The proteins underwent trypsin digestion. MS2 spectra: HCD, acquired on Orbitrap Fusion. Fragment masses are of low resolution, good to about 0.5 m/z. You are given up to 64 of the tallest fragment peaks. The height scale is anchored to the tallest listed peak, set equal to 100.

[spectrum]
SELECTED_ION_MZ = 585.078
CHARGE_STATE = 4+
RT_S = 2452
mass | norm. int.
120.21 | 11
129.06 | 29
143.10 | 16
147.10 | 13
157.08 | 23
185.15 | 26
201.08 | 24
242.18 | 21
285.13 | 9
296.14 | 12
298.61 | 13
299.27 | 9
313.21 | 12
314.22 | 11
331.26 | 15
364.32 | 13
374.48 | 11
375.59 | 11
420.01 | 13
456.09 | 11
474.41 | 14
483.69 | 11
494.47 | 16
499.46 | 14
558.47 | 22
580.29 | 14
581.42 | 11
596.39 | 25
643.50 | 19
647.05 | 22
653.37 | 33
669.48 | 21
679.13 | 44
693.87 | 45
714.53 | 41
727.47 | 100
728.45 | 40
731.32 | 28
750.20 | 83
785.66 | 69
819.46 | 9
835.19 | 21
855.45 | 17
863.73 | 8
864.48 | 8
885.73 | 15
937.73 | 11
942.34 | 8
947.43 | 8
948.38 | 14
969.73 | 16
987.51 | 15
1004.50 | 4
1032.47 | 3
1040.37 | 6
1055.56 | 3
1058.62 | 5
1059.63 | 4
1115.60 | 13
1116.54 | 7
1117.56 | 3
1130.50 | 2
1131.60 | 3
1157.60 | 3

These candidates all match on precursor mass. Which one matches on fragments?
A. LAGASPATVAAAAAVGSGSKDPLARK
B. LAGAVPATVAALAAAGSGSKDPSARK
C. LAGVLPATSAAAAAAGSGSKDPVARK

A
Matched ions (b and y): 20 for A, 10 for B and 9 for C.

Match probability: 99%
Labelled peaks: {"750.20": "y(16)^2+", "785.66": "y(17)^2+", "679.13": "y(14)^2+", "714.53": "y(15)^2+", "129.06": "y(1)-18", "731.32": "b(25)^3+", "185.15": "b(2)", "157.08": "a(2) or b(4)^2+", "558.47": "y(11)^2+", "647.05": "y(21)^3+", "835.19": "y(18)^2+", "242.18": "b(3)", "669.48": "b(8)", "643.50": "y(13)^2+", "969.73": "y(21)^2+", "885.73": "y(19)^2+", "147.10": "y(1)", "1115.60": "y(11)", "313.21": "b(4)", "374.48": "y(3)", "1116.54": "y(11) isotope", "1058.62": "y(10)", "1059.63": "y(10) isotope"}